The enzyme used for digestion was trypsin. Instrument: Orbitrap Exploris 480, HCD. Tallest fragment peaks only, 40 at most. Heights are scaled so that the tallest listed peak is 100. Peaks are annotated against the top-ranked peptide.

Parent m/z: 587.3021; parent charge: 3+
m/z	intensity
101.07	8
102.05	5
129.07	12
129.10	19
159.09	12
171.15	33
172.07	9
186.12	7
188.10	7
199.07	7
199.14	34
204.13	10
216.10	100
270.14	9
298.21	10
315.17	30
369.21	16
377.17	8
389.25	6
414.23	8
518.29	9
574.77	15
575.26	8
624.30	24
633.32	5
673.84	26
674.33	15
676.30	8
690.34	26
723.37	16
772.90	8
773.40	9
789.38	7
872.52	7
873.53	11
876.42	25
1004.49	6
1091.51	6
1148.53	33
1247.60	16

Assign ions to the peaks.
204.13 is y2, 389.25 is y4, 518.29 is y5, 633.32 is y6, 690.34 is y7, 876.42 is y8, 1091.51 is y10, 1148.53 is y11, 574.77 is y11^2+, 1247.60 is y12, 624.30 is y12^2+, 673.84 is y13^2+, 723.37 is y14^2+, 772.90 is y15^2+, 216.10 is b2, 315.17 is b3, 414.23 is b4, 129.10 is y1-18, 186.12 is y2-18, 199.07 is b2-17, 188.10 is a2, 171.15 is int VV-28, 199.14 is int VV, 298.21 is int VVV, 101.07 is immonium Q, 102.05 is immonium E, 159.09 is immonium W, 773.40 is y15^2+ iso1

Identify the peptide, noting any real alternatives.
TNVVVVGSQWGDEGKGK
Estimated probability: 99%

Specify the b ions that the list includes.
b2, b3 and b4.

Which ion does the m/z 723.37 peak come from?
The peak at m/z 723.37 comes from y14^2+, that is, the last 14 residues (VVVGSQWGDEGKGK), charge 2+.

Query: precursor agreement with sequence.
Error in ppm: -3.2 (calculated m/z 587.3040).